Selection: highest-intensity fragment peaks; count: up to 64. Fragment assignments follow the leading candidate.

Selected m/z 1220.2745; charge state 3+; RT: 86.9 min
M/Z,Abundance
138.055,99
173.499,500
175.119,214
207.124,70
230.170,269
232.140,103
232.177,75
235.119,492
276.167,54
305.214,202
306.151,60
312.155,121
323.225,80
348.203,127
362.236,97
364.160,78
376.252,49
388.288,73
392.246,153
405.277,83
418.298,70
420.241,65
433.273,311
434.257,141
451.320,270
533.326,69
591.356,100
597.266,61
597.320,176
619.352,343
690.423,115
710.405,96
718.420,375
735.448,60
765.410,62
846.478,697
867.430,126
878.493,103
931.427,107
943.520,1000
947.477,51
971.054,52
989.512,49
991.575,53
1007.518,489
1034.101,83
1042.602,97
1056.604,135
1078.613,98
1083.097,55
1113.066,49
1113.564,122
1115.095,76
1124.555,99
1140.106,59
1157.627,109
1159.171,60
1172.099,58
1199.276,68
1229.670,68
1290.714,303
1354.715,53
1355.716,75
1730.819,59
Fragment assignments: 175.119 -> y1 | 276.167 -> y2 | 597.266 -> y5 | 1007.518 -> y9 | 1354.715 -> y12 | 362.236 -> b1 | 433.273 -> b2 | 619.352 -> b3 | 718.420 -> b4 | 846.478 -> b5 | 1042.602 -> b7 | 1157.627 -> b8 | 943.520 -> y9-CH4SO | 989.512 -> y9-H2O | 1056.604 -> y10-CH4SO | 1290.714 -> y12-CH4SO | 405.277 -> a2 | 591.356 -> a3 | 690.423 -> a4 | 207.124 -> int PH-CO | 235.119 -> int PH | 312.155 -> int PVD | 348.203 -> int PHI | 364.160 -> int EPH | 305.214 -> tag ion | 1355.716 -> y12+i
Potential peptides:
* [+304.2071]-GAWVQPVDAGASETNATESEPHIPSLLSM[+15.9949]STR (confidence 90%)
PTMs: a TMTpro tag on the N-terminus and oxidation on M29
Formula: C150[13C]7H249N41[15N]2O55S
Calculated mass: 3657.7905 Da
Mass error: +3.0 ppm
Matched intensity: 60%
Measured neutral mass: 3657.802 Da
Order not fixed by the main ion series: P6-V7, A9-E20, P21-I23, P24-L27, S28-S30

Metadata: The sample analysed here came from Rattus norvegicus. Sample details: material: whole brain. Proteolysis was carried out with trypsin. Which instrument and fragmentation? Orbitrap Fusion and HCD.